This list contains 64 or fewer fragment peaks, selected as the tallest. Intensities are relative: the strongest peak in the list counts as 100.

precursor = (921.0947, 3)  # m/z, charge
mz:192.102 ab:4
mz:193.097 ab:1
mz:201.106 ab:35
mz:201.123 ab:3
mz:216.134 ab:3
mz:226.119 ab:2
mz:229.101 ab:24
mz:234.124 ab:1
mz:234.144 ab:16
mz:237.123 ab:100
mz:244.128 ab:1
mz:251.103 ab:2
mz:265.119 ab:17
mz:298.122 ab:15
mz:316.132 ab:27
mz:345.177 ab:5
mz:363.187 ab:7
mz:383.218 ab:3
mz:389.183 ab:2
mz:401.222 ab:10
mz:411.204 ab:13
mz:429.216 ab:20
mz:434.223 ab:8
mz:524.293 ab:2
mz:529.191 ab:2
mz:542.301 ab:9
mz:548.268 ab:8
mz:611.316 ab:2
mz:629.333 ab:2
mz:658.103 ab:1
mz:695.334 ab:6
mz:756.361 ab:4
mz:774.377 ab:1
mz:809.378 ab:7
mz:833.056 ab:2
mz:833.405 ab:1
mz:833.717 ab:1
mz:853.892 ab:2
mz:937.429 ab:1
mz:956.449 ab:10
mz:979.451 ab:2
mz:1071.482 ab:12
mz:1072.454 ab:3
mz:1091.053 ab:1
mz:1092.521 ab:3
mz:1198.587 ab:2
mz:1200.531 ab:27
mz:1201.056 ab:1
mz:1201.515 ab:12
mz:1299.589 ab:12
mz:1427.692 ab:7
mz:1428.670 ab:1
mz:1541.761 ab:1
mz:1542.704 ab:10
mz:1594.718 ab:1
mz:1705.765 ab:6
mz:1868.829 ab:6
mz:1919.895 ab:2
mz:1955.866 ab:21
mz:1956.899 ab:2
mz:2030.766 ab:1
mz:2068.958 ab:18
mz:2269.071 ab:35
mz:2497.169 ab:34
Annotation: a2+ at 237.12 | y19+ at 2269.07 | internal-PM-CO at 201.11 | y21+ at 2497.17 | internal-PMS at 316.13 | y10+ at 1200.53 | internal-PM at 229.10 | y16+ at 1955.87 | internal-PMSI at 429.22 | y17+ at 2068.96 | b2+ at 265.12 | y2+ at 234.14 | internal-PMS-H2O at 298.12 | y11+ at 1299.59 | y9+ at 1071.48 | y13+ at 1542.70 | y8+ at 956.45 | internal-PMSII at 542.30 | y5+ at 548.27 | y4+ at 434.22 | y7+ at 809.38 | y3+ at 363.19 | y12+ at 1427.69 | y6+ at 695.33 | y15+ at 1868.83 | y14+ at 1705.77 | y3-H2O+ at 345.18 | y2-H2O+ at 216.13 | internal-SI at 201.12 | internal-SY at 251.10 | internal-PMSIIS at 629.33 | y21+++ at 833.06 | internal-SYYD at 529.19 | internal-DK at 244.13
Possible sequences:
  TYPMSIISYYDKVEDFNFNAESK 99%
Formula: C126H181N27O41S; Calculated mass: 2760.2629 Da; Precursor error: -0.2 ppm; Matched intensity: 86%; Protein match: Peptidase (NVIE_000010, A0A060HLW8); Location: 204-226; Organism: Nitrososphaera viennensis; Stretches of unproven order: T1-Y2, P3-M4, S5-I6, S22-K23

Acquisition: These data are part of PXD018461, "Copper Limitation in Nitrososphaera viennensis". Taxon: Nitrososphaera viennensis EN76. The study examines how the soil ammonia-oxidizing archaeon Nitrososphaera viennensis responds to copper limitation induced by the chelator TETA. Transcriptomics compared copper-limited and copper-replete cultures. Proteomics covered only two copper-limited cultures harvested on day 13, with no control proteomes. Sample conditions: strain: EN76; material: cells; treatment: copper limitation (TETA chelator); time: 13 days; extract: TRIzol protein extract. The digest was prepared with trypsin. Data acquired on Q Exactive Plus. Fragments with a clear isotope pattern were recalculated as singly charged ions.